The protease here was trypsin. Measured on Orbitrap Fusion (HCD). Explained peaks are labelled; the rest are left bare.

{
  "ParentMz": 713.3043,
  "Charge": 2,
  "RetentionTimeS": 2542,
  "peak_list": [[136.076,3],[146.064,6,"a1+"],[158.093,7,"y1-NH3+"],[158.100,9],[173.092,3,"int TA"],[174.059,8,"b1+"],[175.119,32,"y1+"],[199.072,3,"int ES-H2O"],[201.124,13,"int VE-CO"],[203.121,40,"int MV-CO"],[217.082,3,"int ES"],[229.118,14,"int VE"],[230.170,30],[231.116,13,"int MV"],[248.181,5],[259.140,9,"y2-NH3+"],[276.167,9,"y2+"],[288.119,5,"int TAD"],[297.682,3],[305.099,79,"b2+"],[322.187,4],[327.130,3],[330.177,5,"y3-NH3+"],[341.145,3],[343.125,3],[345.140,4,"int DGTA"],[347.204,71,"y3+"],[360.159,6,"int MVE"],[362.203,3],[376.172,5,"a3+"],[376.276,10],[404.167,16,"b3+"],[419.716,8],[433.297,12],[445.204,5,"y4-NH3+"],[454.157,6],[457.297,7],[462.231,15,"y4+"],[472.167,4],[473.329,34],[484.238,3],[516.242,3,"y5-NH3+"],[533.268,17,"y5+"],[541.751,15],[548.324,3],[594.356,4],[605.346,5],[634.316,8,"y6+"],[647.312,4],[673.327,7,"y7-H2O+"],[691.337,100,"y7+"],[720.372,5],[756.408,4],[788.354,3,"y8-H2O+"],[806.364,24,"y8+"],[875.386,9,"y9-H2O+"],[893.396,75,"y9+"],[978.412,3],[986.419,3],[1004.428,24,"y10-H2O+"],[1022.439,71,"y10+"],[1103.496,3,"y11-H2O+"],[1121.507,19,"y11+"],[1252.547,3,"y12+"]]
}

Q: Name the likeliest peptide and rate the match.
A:
1. (ac)-MMVESDGTADATR | very high, 99%

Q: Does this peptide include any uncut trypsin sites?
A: None.

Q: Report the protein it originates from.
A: Sorting nexin-3 (Snx3, Q9VG51), residues 1 to 13.